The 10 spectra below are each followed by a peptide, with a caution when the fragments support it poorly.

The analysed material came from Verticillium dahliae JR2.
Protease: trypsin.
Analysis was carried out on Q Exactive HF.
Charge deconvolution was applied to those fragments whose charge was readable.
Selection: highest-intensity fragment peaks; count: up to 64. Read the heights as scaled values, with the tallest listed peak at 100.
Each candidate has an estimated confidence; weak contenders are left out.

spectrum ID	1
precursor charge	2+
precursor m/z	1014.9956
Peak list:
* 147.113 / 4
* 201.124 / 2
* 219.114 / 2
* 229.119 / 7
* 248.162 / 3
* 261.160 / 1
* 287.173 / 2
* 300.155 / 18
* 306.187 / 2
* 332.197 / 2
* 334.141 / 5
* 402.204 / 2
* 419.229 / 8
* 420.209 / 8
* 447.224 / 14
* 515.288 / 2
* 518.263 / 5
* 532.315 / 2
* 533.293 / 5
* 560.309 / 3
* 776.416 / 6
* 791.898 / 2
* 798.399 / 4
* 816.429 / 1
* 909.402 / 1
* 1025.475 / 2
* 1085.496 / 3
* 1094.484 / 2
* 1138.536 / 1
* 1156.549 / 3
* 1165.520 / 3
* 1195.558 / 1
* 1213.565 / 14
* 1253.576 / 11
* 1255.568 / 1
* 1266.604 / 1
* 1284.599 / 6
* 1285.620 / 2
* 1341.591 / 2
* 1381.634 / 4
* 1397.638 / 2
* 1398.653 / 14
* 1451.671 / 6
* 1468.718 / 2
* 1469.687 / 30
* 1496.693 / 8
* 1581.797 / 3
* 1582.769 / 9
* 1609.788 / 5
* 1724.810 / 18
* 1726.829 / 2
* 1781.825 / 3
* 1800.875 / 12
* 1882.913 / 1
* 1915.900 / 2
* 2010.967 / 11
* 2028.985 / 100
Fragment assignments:
ion	m/z
y(1)	147.11
y(2)	248.16
y(4)	420.21
y(5)	533.29
y(8)	776.42
y(11)	1085.50
y(12)	1156.55
y(13)	1213.57
y(14)	1284.60
y(15)	1398.65
y(16)	1469.69
y(17)	1582.77
y(17)++	791.90
y(19)	1800.88
y(20)	1915.90
b(2)	229.12
b(3)	300.16
b(4)	447.22
b(5)	560.31
b(8)	816.43
b(13)	1253.58
b(15)	1397.64
b(16)	1496.69
b(17)	1609.79
b(18)	1724.81
b(19)	1781.83
y(3)-H2O	287.17
y(4)-H2O	402.20
y(5)-H2O	515.29
y(12)-H2O	1138.54
y(13)-H2O	1195.56
y(14)-H2O	1266.60
y(15)-NH3	1381.63
y(16)-H2O	1451.67
a(2)	201.12
a(4)	419.23
a(5)	532.32
a(17)	1581.80
prec	2028.99
internal-AF	219.11
internal-FI	261.16
internal-AFI	332.20
internal-DAF	334.14
Peptide: IDAFIANAGATADSGVIDGTK with a sodium ion in place of a proton (+21.982 Da) (unlocalised) - strong, 90%
Taxon: Verticillium dahliae
Precursor neutral mass: 2027.977 Da

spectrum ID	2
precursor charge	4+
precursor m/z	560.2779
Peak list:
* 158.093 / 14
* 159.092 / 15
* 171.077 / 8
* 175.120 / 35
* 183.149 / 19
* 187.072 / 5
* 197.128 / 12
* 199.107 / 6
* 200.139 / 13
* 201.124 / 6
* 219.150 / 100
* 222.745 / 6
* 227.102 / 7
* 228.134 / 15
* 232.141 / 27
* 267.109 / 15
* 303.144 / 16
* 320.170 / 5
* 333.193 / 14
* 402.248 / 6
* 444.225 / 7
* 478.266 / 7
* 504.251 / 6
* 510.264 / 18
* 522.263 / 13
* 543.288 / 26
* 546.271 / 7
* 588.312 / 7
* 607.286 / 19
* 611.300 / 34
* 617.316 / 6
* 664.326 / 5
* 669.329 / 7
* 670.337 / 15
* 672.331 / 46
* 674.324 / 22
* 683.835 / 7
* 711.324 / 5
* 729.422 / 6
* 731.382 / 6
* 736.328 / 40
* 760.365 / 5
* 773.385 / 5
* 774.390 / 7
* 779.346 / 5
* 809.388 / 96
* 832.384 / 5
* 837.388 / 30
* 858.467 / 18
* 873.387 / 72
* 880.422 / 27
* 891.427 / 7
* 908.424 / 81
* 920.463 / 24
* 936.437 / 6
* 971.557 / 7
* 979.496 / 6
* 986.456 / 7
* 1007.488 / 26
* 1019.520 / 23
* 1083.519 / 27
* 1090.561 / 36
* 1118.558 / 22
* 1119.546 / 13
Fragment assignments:
ion	m/z
y(1)	175.12
y(2)	232.14
y(5)	607.29
y(6)	736.33
y(7)	873.39
y(8)	986.46
y(17)+++	664.33
b(8)	920.46
b(9)	1083.52
b(17)+++	669.33
y(1)-NH3	158.09
y(5)-CH4SO	543.29
y(6)-CH4SO	672.33
y(7)-CH4SO	809.39
y(9)-CH4SO	1019.52
y(10)-CH4SO	1090.56
y(14)-NH3++	779.35
b(6)-H2O	774.39
b(11)-H2O++	617.32
a(2)	219.15
internal-YRPE	546.27
Peptide: FVYRPEAGYAPIHEVM(ox)EGR picked at isotope +1 - very strong, 99%
Modified residues: oxidation on M16
Monoisotopic mass: 2236.0735 Da
Bond coverage: 9 of 18
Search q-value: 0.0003
Precursor neutral mass: 2237.082 Da (M+1 peak)
Stretches of unproven order: F1-V2, Y3-G8, A10-P11, V15-E17

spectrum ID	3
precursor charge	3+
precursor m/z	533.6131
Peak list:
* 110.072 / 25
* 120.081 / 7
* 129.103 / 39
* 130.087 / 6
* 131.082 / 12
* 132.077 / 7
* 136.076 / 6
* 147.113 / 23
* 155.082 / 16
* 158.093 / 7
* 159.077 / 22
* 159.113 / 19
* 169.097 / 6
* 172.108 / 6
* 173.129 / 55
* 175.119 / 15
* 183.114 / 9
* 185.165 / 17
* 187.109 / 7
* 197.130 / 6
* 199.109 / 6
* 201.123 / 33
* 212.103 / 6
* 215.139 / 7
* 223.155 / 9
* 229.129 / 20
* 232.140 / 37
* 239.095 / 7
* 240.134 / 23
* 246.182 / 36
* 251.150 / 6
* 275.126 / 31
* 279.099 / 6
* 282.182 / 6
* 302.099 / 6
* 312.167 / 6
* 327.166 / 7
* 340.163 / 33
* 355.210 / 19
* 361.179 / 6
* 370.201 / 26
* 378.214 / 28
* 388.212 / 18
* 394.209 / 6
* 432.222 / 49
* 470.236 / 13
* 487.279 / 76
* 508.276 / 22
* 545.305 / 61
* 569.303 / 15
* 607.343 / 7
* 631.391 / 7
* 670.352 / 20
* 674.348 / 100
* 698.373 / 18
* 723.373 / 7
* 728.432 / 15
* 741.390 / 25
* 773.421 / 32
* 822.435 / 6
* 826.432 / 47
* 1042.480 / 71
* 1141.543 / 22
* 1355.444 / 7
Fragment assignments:
ion	m/z
y(1)	147.11
y(3)	355.21
y(4)	470.24
y(5)	569.30
y(6)	670.35
y(7)	741.39
y(10)	1042.48
y(11)	1141.54
b(2)	159.08
y(1)-H2O	129.10
y(1)-NH3	130.09
y(2)-NH3	201.12
y(7)-H2O	723.37
b(3)-H2O	240.13
b(4)-H2O	327.17
a(2)	131.08
internal-N(deam)GE	302.10
Imm-H	110.07
Peptide: ASVSIVN(deam)GEATVDHAK - strong, 85% or ASVSIVNGEATVDHAK picked at isotope +1 - very weak, 5%
Modified residues: deamidation on N7
Monoisotopic mass: 1597.7948 Da
Precursor mass error: +14.2 ppm
Bond coverage: 9 of 15
Taxon: Verticillium dahliae
Precursor neutral mass: 1597.817 Da
Stretches of unproven order: A1-S2, V3-I5, N7-E9, H14-A15
Another precursor seems to contribute: HHLVPGGQVEIAEGR, 3+, precursor 533.62. Ions: y(1) 175.12, y(2) 232.14, b(2) 275.13, b(3) 388.21, y(4) 432.22, b(4) 487.28, y(5) 545.31, y(6) 674.35, b(7) 698.37, y(7) 773.42, b(8) 826.43

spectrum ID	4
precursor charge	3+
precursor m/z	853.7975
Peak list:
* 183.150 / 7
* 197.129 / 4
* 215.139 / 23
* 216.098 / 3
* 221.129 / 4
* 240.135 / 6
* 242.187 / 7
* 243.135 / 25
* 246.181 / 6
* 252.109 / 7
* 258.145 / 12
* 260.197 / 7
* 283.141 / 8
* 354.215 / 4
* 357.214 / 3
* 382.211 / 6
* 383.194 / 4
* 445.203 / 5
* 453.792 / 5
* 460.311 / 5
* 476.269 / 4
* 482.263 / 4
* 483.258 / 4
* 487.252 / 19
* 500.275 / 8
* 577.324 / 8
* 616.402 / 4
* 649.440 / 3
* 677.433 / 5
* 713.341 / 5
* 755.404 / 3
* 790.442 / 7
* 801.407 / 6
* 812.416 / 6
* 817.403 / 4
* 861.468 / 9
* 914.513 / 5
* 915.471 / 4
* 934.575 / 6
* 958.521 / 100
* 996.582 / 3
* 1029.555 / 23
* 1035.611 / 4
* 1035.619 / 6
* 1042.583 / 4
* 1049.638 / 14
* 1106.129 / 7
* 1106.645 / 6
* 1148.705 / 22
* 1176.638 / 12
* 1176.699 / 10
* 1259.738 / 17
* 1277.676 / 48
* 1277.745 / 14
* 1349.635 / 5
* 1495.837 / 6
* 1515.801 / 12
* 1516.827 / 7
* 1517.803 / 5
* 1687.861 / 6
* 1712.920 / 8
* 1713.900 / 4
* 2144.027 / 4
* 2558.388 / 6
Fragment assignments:
ion	m/z
y(2)	260.20
y(4)	460.31
y(6)	616.40
y(14)	1515.80
b(5)	445.20
b(8)	801.41
b(10)	1042.58
y(2)-H2O	242.19
Peptide: ASTNALKDLKPGNFDQQLGVSIIK picked at isotope +2 - very weak, 35% or ASTNALKDLKPGN(deam)FDQQLGVSIIK picked at isotope +1 - very weak, 25% or ASTNALKDLKPGNFDQ(deam)QLGVSIIK picked at isotope +1 - very weak, 10% or ASTNALKDLKPGNFDQQ(deam)LGVSIIK picked at isotope +1 - very weak, 5%
Precursor neutral mass: 2558.371 Da (M+2 peak)

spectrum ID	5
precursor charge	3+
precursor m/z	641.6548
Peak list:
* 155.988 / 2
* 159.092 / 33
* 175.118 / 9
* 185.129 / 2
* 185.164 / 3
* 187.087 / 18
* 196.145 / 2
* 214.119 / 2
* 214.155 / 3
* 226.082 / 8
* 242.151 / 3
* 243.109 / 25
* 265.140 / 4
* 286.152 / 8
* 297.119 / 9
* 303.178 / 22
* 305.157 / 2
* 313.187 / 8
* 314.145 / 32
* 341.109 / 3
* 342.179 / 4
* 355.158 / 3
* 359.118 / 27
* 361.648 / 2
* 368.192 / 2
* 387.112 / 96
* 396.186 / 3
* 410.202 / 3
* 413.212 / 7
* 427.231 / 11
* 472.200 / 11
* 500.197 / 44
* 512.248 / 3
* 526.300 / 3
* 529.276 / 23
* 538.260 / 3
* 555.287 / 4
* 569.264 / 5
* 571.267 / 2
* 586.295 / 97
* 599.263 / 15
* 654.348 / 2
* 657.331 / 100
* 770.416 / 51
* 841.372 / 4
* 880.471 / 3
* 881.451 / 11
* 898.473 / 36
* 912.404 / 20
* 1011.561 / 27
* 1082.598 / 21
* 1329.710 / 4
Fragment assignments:
ion	m/z
y(1)	175.12
y(2)	303.18
y(4)	529.28
y(4)++	265.14
y(5)	586.30
y(6)	657.33
y(7)	770.42
y(8)	898.47
y(9)	1011.56
y(10)	1082.60
b(3)	387.11
b(4)	500.20
b(5)	599.26
b(7)	841.37
b(8)	912.40
y(2)-NH3	286.15
y(4)-NH3	512.25
y(5)-NH3	569.26
y(8)-H2O	880.47
y(8)-NH3	881.45
a(3)	359.12
a(4)	472.20
a(5)	571.27
internal-AL	185.13
internal-VN	214.12
internal-LQ-CO	214.16
internal-LQ	242.15
internal-NQ	243.11
internal-QAL	313.19
internal-NQA	314.15
internal-VNQ	342.18
internal-VNQA	413.21
internal-NQAL	427.23
Imm-W	159.09
Peptide: C(pyrocam)GWLVNQALQIAGPEQR - moderate, 70%
Precursor neutral mass: 1921.943 Da

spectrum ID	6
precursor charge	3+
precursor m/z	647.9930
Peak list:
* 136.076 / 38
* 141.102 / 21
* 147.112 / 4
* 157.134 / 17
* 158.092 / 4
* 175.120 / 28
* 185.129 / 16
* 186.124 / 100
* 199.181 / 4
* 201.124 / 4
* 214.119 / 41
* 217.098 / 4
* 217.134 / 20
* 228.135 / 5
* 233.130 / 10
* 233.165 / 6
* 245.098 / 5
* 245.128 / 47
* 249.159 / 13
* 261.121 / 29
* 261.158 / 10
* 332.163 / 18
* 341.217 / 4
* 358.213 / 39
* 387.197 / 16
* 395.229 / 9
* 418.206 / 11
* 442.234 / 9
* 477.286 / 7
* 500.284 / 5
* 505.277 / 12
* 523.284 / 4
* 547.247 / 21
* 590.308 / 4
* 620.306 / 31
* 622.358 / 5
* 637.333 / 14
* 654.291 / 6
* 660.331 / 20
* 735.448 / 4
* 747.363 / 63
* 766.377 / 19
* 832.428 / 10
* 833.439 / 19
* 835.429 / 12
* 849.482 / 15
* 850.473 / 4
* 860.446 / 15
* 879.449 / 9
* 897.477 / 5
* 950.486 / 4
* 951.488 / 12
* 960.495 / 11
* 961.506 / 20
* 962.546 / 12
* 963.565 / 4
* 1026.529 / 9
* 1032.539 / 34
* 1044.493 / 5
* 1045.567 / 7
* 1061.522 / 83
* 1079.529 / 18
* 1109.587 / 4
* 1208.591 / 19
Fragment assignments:
ion	m/z
y(1)	175.12
y(3)	418.21
y(4)	547.25
y(5)	660.33
y(6)	747.36
y(7)	860.45
b(2)	185.13
b(7)	766.38
b(8)	879.45
b(9)	950.49
b(10)	1079.53
y(1)-NH3	158.09
b(10)-H2O	1061.52
a(2)	157.13
b(9) isotope	951.49
Peptide: LADTHDLLAEISLENER picked at isotope +3 - strong, 90%
Modified residues: none
Monoisotopic mass: 1937.9694 Da
Bond coverage: 10 of 16
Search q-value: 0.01
Taxon: Verticillium dahliae
Precursor neutral mass: 1940.957 Da (M+3 peak)
Stretches of unproven order: L1-A2, D3-L7, N15-E16

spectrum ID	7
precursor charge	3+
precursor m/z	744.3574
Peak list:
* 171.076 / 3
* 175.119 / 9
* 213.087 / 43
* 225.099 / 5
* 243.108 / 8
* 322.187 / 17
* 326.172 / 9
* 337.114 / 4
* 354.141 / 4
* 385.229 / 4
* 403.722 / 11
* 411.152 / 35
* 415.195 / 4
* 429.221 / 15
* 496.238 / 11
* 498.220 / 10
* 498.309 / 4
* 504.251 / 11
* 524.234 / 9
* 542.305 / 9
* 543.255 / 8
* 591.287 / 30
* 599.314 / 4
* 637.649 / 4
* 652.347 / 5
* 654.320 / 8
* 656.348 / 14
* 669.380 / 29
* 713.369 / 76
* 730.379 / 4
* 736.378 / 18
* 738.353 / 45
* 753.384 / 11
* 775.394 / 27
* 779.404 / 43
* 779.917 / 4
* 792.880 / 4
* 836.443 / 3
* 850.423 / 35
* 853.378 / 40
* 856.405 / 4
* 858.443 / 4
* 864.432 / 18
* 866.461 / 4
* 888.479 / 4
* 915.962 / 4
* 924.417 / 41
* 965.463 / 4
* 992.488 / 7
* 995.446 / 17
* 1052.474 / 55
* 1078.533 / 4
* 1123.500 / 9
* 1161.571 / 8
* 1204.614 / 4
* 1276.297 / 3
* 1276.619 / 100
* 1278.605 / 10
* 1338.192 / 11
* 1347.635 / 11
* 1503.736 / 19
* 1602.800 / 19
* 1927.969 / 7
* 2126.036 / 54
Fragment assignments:
ion	m/z
y(1)	175.12
y(4)	504.25
y(5)	591.29
y(6)	738.35
y(7)	853.38
y(8)	924.42
y(9)	995.45
y(10)	1052.47
y(11)	1123.50
b(3)	322.19
b(7)	736.38
b(8)	864.43
b(9)	992.49
a(8)	836.44
internal-NAG	243.11
internal-PPGY	415.20
internal-PPGYQ	543.26
Peptide: LAHPPGYQQNAGAADFSSNQR picked at isotope +2 - very strong, 98%
Modified residues: none
Monoisotopic mass: 2228.0359 Da
Bond coverage: 13 of 20
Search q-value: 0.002
Precursor neutral mass: 2230.050 Da (M+2 peak)
Stretches of unproven order: L1-H3, P4-Y7, S18-Q20

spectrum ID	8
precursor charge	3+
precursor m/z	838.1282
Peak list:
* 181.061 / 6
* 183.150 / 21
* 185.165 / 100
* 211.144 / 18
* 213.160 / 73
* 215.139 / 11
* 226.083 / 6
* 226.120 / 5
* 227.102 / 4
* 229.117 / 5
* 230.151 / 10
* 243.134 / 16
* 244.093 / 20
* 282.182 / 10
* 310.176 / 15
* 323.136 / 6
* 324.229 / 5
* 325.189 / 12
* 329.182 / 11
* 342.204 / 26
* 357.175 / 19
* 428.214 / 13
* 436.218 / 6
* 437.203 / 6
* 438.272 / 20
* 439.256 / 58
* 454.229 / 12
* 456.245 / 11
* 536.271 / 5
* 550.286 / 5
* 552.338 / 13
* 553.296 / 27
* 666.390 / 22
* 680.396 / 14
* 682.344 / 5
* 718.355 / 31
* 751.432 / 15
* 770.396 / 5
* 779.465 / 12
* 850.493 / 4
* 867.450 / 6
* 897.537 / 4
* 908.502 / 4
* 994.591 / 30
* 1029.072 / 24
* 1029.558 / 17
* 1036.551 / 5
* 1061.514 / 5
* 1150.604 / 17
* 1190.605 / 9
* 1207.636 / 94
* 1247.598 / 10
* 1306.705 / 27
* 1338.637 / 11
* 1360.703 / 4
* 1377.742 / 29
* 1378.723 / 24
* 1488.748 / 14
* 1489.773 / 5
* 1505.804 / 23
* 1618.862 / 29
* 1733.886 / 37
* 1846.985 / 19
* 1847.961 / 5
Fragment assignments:
ion	m/z
y(2)	310.18
y(3)	438.27
y(7)	908.50
y(8)	1036.55
y(9)	1150.60
y(10)	1207.64
y(11)	1306.71
y(12)	1377.74
y(13)	1505.80
y(14)	1618.86
y(15)++	867.45
y(18)++	1029.07
b(2)	213.16
b(3)	342.20
b(4)	456.25
b(5)	553.30
b(6)	666.39
b(7)	779.47
b(16)	1733.89
b(17)	1846.99
y(10)-NH3	1190.61
y(12)-NH3	1360.70
y(13)-NH3	1488.75
b(5)-NH3	536.27
a(2)	185.17
internal-PL-CO	183.15
internal-PL	211.14
internal-LE-CO	215.14
internal-EN-H2O	226.08
internal-LD	229.12
internal-LE	243.13
internal-EN	244.09
internal-PLL	324.23
internal-NPL	325.19
internal-LEN	357.18
internal-DIQA	428.21
internal-PLLD	439.26
internal-LENP	454.23
internal-PLLDI	552.34
internal-PLLDIQ	680.40
Peptide: VLENPLLDIQAVGNQELLDKYK - very strong, 99%
Modified residues: none
Monoisotopic mass: 2511.3585 Da
Precursor mass error: +1.7 ppm
Bond coverage: 18 of 21
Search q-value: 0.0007
Precursor neutral mass: 2511.363 Da
Stretches of unproven order: V1-L2, L18-D19, Y21-K22

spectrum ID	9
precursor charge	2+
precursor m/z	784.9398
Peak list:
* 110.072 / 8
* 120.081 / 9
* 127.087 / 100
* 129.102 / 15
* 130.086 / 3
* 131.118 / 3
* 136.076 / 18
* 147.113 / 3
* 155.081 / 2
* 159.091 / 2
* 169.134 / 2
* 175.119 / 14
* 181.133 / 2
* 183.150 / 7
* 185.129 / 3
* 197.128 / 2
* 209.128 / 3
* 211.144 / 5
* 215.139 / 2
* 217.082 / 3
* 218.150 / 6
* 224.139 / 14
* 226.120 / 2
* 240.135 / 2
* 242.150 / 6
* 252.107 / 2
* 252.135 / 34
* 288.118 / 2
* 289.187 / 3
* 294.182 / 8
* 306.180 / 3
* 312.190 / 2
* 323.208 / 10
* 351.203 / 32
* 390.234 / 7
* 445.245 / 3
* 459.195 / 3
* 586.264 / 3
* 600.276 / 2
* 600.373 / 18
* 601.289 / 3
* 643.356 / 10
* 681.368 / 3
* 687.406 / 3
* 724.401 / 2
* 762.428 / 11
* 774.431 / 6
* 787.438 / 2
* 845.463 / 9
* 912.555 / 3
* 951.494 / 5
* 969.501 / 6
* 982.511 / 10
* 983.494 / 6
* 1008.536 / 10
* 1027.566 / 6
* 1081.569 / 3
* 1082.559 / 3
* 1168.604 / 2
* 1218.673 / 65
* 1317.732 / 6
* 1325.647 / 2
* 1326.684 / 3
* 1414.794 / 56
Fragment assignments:
ion	m/z
y(1)	147.11
y(2)	218.15
y(3)	289.19
y(4)	390.23
y(6)	600.37
y(7)	687.41
y(8)	774.43
y(9)	845.46
y(10)	1008.54
y(12)	1218.67
y(13)	1317.73
y(14)	1414.79
b(1)	155.08
b(2)	252.14
b(3)	351.20
b(6)	724.40
b(9)	969.50
y(1)-H2O	129.10
y(1)-NH3	130.09
b(9)-H2O	951.49
a(1)	127.09
a(2)	224.14
a(3)	323.21
internal-PV-CO	169.13
internal-PI-CO	183.15
internal-PV	197.13
internal-PI	211.14
internal-IT	215.14
internal-PVP	294.18
internal-PIT	312.19
internal-PIYA	445.25
Imm-Y	136.08
Peptide: (cam)-PPVPIYASSPITAAK - strong, 85%
Modified residues: carbamidomethylation on the N-terminus
Monoisotopic mass: 1567.8610 Da
Precursor mass error: +2.6 ppm
Bond coverage: 12 of 14
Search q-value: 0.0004
Precursor neutral mass: 1567.865 Da
Stretches of unproven order: P4-I5, P10-I11

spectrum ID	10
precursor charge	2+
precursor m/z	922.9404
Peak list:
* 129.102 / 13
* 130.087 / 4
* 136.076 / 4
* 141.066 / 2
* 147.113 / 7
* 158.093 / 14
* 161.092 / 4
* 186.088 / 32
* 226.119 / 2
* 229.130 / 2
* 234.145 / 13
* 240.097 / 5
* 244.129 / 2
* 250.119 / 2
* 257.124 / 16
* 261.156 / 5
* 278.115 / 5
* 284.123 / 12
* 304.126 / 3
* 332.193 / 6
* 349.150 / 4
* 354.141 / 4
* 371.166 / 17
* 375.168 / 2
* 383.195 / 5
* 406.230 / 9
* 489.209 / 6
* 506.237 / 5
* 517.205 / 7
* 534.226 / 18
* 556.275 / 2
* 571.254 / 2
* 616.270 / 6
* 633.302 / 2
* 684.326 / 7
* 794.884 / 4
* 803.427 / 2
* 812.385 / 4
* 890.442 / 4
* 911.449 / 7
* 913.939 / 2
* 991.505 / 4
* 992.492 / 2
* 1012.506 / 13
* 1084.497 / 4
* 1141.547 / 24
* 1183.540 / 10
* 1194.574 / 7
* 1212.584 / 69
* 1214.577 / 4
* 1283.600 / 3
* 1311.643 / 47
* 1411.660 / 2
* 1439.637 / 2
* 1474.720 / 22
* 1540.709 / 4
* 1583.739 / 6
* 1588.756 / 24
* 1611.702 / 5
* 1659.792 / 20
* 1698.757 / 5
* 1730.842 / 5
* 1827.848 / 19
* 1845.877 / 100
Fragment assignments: no ion series assigned
Peptide: unassigned
Precursor neutral mass: 1843.866 Da